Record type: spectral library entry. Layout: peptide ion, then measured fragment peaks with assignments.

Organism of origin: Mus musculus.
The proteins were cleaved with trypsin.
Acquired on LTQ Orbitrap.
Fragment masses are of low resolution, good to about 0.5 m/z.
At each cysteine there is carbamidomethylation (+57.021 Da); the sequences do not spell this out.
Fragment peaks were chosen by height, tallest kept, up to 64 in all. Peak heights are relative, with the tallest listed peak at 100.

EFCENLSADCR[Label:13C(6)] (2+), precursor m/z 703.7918
290.3:4
341.4:25 [y2]
387.0:3
419.2:13 [b3-H2O]
456.3:22 [y3]
486.2:8 [y8++]
523.5:4
527.4:29 [y4]
530.3:7
538.3:4 [a4]
543.5:4
544.4:6
556.5:6
558.0:6
561.6:3
565.9:16 [y9++]
575.4:4
588.9:7
596.2:5
614.3:100 [y5]
627.0:4
650.9:3
652.1:4
657.6:4
660.2:7
660.8:5
661.4:5
662.4:4
663.4:5 [b5-NH3]
668.4:5
672.5:6
674.6:5
677.3:12
685.7:40
686.5:41
687.5:6
693.8:10
694.8:31 [p-H2O++]
695.6:6
727.4:17 [y6]
775.4:69 [b6-H2O]
776.4:14
793.2:20
841.6:28 [y7]
842.4:6
844.4:4
853.7:5
861.3:6
862.4:13 [b7-H2O]
863.2:3 [b7-H2O isotope]
864.6:5
915.4:6
916.7:5
935.2:4
953.5:5 [y8-NH3]
963.2:5
967.7:4
970.6:15 [y8]
1028.5:3
1031.5:5
1047.6:3
1066.6:6 [b9]
1130.7:14 [y9]
1165.9:4
Probability: 0.99